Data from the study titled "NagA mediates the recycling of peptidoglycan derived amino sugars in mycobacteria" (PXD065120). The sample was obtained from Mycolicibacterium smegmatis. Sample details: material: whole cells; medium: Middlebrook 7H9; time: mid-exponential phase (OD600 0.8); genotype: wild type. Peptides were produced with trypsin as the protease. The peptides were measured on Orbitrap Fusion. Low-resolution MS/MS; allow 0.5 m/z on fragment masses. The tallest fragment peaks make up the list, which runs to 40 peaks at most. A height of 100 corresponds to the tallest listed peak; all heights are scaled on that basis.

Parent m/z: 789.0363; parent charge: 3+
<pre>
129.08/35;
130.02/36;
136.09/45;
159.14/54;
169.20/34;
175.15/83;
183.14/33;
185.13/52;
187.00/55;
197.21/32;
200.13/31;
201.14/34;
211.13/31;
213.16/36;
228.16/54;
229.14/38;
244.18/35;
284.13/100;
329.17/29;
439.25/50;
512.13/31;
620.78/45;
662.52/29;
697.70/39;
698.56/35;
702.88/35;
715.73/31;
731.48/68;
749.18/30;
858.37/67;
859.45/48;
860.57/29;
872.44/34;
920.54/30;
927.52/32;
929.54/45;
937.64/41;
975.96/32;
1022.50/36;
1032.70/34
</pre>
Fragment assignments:
136.09	imm(Y)
175.15	y1
439.25	y3
620.78	y10²⁺
697.70	y12²⁺
975.96	y17²⁺
1032.70	y18²⁺
Rank 1: DSVINLLDTPGHADFSEDTYR
Certainty: 90%
Chemical formula: C102H153N27O38
Calculated mass: 2364.0870 Da
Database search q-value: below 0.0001
Residues the ladder does not order: D1-V3, N5-T9, P10-G11, H12-D18, T19-Y20